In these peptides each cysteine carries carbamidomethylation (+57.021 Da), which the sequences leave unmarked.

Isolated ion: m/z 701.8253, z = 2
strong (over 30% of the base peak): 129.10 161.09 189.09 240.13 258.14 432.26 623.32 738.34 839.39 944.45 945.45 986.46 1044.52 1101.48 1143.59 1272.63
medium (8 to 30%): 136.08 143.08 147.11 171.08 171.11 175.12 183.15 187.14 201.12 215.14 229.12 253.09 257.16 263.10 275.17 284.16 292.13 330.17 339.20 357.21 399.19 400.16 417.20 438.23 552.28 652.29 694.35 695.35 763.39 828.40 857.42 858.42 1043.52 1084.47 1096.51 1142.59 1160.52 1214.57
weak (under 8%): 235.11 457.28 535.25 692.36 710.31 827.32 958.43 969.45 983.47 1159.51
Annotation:
- 129.10: y1-H2O
- 136.08: Imm-Y
- 147.11: y1
- 161.09: a2
- 171.08: b2-H2O
- 187.14: int TL-CO
- 189.09: b2
- 201.12: int LD-CO
- 215.14: int TL
- 229.12: int LD
- 235.11: int DF-CO
- 257.16: y2-H2O
- 258.14: y2-NH3
- 263.10: int DF
- 275.17: y2
- 284.16: b3-H2O
- 292.13: int YQ
- 330.17: int TLD
- 399.19: b4-H2O
- 417.20: b4
- 438.23: y3
- 535.25: y4-NH3
- 552.28: y4
- 623.32: y5
- 738.34: y6
- 839.39: y7
- 986.46: y8
- 1084.47: y9-NH3
- 1101.48: y9
- 1214.57: y10
Ranked matches:
- STLDFTDANYQK, firm
Modified residues: none
Calculated mass: 1401.6412 Da
Bonds covered: 10 of 11
Protein match: Peptidase family M14-like protein (Fjoh_2612, A5FGM7)
Precursor neutral mass: 1401.636 Da
Apparently also in the isolation window: KEVVSYFDGSLR, 2+, precursor 700.36. Ions: y1 175.12, b3 357.21, y4 432.26, y6 694.35, y7 857.42, y8 944.45, y9 1043.52, y10 1142.59

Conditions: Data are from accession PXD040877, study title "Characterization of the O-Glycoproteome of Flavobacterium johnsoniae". Source organism: Flavobacterium johnsoniae UW101. Experimental condition: strain: UW101; extract: SDS-PAGE gel bands, trypsin digest. Protease used: trypsin. The instrument in this experiment was Orbitrap Fusion Lumos.